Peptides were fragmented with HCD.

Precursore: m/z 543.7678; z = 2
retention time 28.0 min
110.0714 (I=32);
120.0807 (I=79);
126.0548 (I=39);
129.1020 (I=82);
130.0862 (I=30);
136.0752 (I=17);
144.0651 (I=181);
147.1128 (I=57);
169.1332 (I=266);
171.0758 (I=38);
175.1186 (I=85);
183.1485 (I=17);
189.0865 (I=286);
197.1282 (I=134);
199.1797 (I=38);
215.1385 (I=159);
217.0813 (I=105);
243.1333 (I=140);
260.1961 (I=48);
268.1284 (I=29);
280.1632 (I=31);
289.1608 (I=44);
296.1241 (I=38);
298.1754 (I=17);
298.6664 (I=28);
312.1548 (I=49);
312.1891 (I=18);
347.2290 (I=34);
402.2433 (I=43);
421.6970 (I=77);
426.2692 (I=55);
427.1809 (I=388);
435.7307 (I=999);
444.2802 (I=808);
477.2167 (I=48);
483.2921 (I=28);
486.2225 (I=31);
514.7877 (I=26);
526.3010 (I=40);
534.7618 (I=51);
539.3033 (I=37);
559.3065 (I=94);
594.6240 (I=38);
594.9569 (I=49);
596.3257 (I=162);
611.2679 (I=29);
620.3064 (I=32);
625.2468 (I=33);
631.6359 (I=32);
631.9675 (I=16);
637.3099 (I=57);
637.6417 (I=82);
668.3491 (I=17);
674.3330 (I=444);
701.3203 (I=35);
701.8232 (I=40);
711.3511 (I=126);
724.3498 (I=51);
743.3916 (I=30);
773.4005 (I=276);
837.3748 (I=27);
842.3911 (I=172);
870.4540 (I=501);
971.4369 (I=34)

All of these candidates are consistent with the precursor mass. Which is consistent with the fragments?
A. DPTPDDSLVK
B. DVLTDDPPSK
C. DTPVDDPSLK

(C)
Totals of matched b and y ions: 2 for A, 1 for B and 10 for C.

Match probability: 99%
Annotated peaks: y1-H2O = 129.1020 | y1-NH3 = 130.0862 | y1 = 147.1128 | internal PV-CO = 169.1332 | a2 = 189.0865 | internal PV = 197.1282 | b2 = 217.0813 | y2 = 260.1961 | internal TPV-H2O = 280.1632 | b3-H2O = 296.1241 | internal TPV = 298.1754 | internal PVD = 312.1548 | y3 = 347.2290 | y4-H2O = 426.2692 | internal PVDD = 427.1809 | y8^2+ = 435.7307 | y4 = 444.2802 | precursor-H2O^2+ = 534.7618 | y5 = 559.3065 | internal PVDDPS = 611.2679 | b6-H2O = 625.2468 | y6 = 674.3330 | y7 = 773.4005 | y8 = 870.4540